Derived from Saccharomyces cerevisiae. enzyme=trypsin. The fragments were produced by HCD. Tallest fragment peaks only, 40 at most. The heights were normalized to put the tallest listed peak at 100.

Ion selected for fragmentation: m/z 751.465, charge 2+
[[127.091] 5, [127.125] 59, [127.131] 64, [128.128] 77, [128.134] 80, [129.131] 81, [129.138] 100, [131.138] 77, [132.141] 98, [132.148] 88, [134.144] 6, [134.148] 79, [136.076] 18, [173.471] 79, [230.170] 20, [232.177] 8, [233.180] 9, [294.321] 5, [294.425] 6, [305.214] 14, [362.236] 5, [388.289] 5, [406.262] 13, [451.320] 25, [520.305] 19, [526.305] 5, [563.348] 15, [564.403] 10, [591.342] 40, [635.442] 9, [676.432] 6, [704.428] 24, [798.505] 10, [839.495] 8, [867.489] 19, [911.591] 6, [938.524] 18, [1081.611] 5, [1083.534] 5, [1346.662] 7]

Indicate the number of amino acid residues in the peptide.
Residue count: 8.

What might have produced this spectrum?
1) [+304.2054]-TNALYAIK[+304.2054] | 99%

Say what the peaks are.
immonium Y at 136.08, intact tag at 305.21, b1 at 406.26, y1 at 451.32, b2 at 520.31, a3 at 563.35, y2 at 564.40, b3 at 591.34, y3 at 635.44, a4 at 676.43, b4 at 704.43, y4 at 798.51, a5 at 839.50, b5 at 867.49, y5 at 911.59, b6 at 938.52

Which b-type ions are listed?
b1, b2, b3, b4, b5 and b6.

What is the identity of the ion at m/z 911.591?
The ion y5 gives the peak at m/z 911.591; it corresponds to the last 5 residues (LYAIK), charge 1+.

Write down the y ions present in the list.
y1, y2, y3, y4 and y5.

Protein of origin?
tRNA (guanosine(18)-2'-O)-methyltransferase (TRM3, Q07527), residues 990 to 997.